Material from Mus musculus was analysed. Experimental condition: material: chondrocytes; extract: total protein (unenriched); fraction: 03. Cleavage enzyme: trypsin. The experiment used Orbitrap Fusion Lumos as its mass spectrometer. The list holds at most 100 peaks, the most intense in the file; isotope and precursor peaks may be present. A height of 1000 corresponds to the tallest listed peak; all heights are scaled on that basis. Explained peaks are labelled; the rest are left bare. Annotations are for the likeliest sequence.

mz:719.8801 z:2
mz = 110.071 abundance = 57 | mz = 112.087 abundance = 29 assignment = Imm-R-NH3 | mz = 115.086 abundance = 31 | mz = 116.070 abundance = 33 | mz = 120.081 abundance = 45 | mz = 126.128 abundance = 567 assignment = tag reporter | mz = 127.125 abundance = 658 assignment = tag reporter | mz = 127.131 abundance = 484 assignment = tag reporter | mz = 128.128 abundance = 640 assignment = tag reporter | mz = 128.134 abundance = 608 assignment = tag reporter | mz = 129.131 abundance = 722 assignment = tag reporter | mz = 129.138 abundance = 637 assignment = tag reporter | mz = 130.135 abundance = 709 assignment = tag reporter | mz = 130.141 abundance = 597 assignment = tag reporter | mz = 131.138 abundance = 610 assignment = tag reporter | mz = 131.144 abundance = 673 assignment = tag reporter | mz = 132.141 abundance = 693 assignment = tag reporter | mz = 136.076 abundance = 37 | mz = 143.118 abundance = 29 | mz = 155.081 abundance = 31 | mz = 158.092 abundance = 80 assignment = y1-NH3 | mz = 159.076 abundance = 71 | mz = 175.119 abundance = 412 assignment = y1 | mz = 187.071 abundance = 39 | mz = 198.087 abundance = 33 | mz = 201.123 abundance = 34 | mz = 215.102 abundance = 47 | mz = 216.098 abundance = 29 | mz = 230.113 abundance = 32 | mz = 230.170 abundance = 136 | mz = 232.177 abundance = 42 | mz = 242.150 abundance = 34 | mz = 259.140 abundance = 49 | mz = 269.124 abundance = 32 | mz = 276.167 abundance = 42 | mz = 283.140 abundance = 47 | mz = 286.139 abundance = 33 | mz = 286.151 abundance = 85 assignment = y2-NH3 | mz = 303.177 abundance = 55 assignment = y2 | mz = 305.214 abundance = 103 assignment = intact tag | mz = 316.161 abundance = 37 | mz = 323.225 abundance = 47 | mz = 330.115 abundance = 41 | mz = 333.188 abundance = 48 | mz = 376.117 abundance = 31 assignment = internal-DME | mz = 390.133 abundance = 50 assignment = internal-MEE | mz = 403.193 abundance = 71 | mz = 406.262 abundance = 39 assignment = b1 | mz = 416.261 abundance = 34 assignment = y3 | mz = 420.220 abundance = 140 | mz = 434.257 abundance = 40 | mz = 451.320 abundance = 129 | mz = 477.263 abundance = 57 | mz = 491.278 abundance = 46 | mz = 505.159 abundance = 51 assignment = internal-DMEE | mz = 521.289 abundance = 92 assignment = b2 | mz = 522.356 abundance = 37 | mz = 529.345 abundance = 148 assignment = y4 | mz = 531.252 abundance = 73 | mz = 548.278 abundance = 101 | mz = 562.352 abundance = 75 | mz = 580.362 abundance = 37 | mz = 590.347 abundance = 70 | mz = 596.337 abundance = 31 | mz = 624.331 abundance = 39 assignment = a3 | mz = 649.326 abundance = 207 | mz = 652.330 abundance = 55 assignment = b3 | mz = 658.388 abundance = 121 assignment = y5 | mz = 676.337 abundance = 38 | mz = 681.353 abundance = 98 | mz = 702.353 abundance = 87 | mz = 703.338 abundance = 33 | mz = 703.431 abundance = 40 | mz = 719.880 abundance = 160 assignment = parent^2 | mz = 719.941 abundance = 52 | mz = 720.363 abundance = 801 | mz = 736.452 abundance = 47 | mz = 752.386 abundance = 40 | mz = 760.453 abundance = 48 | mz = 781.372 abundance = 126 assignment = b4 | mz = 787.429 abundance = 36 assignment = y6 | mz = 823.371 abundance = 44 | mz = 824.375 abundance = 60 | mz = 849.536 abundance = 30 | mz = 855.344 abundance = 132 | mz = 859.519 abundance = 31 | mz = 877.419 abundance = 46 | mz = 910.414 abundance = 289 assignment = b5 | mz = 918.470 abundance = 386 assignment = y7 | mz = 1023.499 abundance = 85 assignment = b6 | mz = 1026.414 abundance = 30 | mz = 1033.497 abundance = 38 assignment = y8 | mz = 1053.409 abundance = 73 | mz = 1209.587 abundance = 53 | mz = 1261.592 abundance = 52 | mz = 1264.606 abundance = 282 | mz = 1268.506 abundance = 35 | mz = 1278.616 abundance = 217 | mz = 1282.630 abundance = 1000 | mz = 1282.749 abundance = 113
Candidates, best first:
#1 [+304.2071]-TDMEEIIQR (99%)
Formula: C54[13C]7H104N14[15N]2O21S; Calculated mass: 1437.7458 Da; Intensity explained: 64%; Bonds covered: 8 of 8; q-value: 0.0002; From protein: Polyadenylate-binding protein-interacting protein 1 (Paip1, Q8VE62); Position in protein: 261-269
Probable second peptide in the scan: [+304.2071]-EGVLGVEK[+304.2071]/2 at m/z 719.94, with 451.320 y1, 491.278 b2, 580.362 y2, 590.347 b3, 703.431 b4, 736.452 y4, 760.453 b5, 849.536 y5, 859.519 b6